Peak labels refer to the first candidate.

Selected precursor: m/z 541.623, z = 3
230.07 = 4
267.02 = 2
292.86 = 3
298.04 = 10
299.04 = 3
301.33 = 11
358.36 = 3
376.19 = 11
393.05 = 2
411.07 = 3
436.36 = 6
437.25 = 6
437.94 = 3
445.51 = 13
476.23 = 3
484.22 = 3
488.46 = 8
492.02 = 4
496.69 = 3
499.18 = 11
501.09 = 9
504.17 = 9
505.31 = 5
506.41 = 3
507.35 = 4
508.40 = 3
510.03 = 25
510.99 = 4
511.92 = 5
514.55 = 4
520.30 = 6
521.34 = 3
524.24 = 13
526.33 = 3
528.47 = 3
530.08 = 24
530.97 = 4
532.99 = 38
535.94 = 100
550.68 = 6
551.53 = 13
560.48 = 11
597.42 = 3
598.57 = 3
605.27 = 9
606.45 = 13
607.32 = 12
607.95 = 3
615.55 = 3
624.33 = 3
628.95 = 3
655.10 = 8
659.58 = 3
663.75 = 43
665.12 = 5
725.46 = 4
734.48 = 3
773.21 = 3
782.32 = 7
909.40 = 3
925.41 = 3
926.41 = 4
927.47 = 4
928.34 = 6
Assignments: 376.19 is y1, 504.17 is y2, 605.27 is y3, 663.75 is y9^2, 488.46 is y10^3, 298.04 is b2, 411.07 is b3, 524.24 is b4, 445.51 is b7^2, 510.03 is b8^2, 560.48 is b9^2, 624.33 is b10^2, 393.05 is b3-H2O, 535.94 is precursor-H2O^3
Possible peptides:
#1 C(+57.02)HLLVEHETQK(+229.16) (confidence 99%)
Modified residues: carbamidomethylation on C1 and a TMT 6/10/11-plex tag on K11
Calculated monoisotopic mass: 1621.8449 Da
Cleavages seen: 8 of 10
Precursor neutral mass: 1621.847 Da
Residues whose order the peaks leave open: V5-H7

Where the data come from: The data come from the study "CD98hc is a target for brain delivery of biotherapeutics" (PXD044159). The biological source of the sample is Homo sapiens. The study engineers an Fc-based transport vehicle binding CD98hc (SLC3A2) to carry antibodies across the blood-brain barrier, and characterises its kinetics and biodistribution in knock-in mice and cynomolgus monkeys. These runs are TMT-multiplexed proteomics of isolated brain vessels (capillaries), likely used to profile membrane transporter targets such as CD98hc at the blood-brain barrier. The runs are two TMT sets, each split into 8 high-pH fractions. The enzyme used for digestion was trypsin. Instrument: Orbitrap Fusion (fragmentation by CID). The fragment scans are low resolution (about ±0.5 m/z).